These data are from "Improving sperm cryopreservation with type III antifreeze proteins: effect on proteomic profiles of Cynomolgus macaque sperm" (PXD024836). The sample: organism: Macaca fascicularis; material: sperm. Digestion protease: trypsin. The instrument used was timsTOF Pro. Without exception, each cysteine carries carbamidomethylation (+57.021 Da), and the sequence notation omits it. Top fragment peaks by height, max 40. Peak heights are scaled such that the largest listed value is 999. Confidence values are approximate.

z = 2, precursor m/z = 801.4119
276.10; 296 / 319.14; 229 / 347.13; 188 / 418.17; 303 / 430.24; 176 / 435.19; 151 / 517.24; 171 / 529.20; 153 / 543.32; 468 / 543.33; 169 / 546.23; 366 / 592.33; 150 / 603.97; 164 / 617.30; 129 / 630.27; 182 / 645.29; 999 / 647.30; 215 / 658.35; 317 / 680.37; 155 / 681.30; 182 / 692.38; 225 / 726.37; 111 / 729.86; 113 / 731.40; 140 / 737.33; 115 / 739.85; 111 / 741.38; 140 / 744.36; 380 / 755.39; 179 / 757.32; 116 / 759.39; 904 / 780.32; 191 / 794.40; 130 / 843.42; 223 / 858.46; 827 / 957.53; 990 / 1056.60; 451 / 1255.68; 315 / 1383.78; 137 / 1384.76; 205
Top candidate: AM[+15.9949]GAAQVVVTDLSAPR [99%]
Modifications: oxidation on M2
Formula: C67H116N20O23S
Calculated mass: 1600.8243 Da
Intensity explained: 72%
Bond coverage: 11 of 15
Measured neutral mass: 1600.809 Da
Fragment annotation:
276.10; 296 [b3+] / 319.14; 229 [none] / 347.13; 188 [b4+] / 418.17; 303 [b5+] / 430.24; 176 [y4+] / 435.19; 151 [none] / 517.24; 171 [none] / 529.20; 153 [b6-NH3+] / 543.32; 468 [y5+] / 543.33; 169 [none] / 546.23; 366 [b6+] / 592.33; 150 [none] / 603.97; 164 [none] / 617.30; 129 [a7+] / 630.27; 182 [none] / 645.29; 999 [b7+] / 647.30; 215 [none] / 658.35; 317 [y6+] / 680.37; 155 [b8-CH4SO+] / 681.30; 182 [none] / 692.38; 225 [y14++] / 726.37; 111 [none] / 729.86; 113 [none] / 731.40; 140 [none] / 737.33; 115 [none] / 739.85; 111 [none] / 741.38; 140 [y7-H2O+] / 744.36; 380 [b8+] / 755.39; 179 [none] / 757.32; 116 [none] / 759.39; 904 [y7+] / 780.32; 191 [none] / 794.40; 130 [none] / 843.42; 223 [b9+] / 858.46; 827 [y8+] / 957.53; 990 [y9+] / 1056.60; 451 [y10+] / 1255.68; 315 [y12+] / 1383.78; 137 [none] / 1384.76; 205 [none]